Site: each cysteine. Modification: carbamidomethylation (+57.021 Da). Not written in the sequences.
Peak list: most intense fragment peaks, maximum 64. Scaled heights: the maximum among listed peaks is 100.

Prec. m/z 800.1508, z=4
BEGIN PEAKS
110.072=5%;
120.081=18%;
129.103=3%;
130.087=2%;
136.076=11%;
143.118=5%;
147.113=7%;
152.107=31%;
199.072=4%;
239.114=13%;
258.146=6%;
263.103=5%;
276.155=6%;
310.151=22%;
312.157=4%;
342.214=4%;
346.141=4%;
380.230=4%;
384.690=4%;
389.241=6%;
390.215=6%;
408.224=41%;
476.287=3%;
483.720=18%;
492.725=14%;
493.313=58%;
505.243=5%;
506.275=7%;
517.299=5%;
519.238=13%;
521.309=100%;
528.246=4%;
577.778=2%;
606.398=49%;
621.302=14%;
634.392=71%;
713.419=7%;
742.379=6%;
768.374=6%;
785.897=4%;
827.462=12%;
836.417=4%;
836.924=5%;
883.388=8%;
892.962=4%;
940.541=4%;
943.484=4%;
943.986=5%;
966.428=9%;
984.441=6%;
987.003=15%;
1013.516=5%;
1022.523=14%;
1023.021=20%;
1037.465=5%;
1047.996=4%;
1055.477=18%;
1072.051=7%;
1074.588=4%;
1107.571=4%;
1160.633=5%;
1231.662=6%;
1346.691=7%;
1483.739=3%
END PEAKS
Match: THAPVDFDTAVASTITSHDAGYINK[Crotonyl]QLEK (99%)
Mods: crotonylation on K25
Formula: C141H217N37O48
Monoisotopic mass: 3196.5677 Da
Source protein: Formate acetyltransferase 1 (pflB, P09373)
Location: 68-96
Order not fixed by the main ion series: T1-H2, P4-V5
Peak assignments: {"310.15": "b3", "1023.02": "y18++ M+1", "1055.48": "b10", "483.72": "b9-H2O++", "120.08": "imm(F)", "987.00": "y17++", "492.73": "b9++", "1022.52": "y18++", "621.30": "b6", "239.11": "b2", "519.24": "b10-H2O++", "827.46": "y6", "136.08": "imm(Y)", "966.43": "b9-H2O", "883.39": "b8", "1346.69": "y11", "713.42": "y5", "1072.05": "y19++", "147.11": "y1", "506.28": "b5", "276.16": "y2", "984.44": "b9", "768.37": "b7", "389.24": "y3", "258.15": "y2-H2O", "742.38": "y12++", "1231.66": "y10", "836.92": "y14++ M+1", "943.99": "y16++ M+1", "517.30": "y4", "1037.47": "b10-H2O", "263.10": "internal DF", "110.07": "imm(H)", "1013.52": "y18-H2O++", "1160.63": "y9", "528.25": "b10++", "940.54": "y7", "1048.00": "b21++", "1107.57": "y20++", "312.16": "internal PVD", "892.96": "y15++", "384.69": "b7++", "785.90": "y13++", "836.42": "y14++", "943.48": "y16++", "1483.74": "y12", "129.10": "y1-H2O", "130.09": "y1-NH3", "577.78": "b11++"}

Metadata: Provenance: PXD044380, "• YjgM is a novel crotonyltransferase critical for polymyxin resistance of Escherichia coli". In terms of species, the sample is from Escherichia coli. Recorded for this sample: material: whole-cell protein; genotype: wild type; extract: crotonyl-lysine peptide enrichment. The protein sample was treated with trypsin for digestion. Fragmentation by HCD; spectra measured on Q Exactive.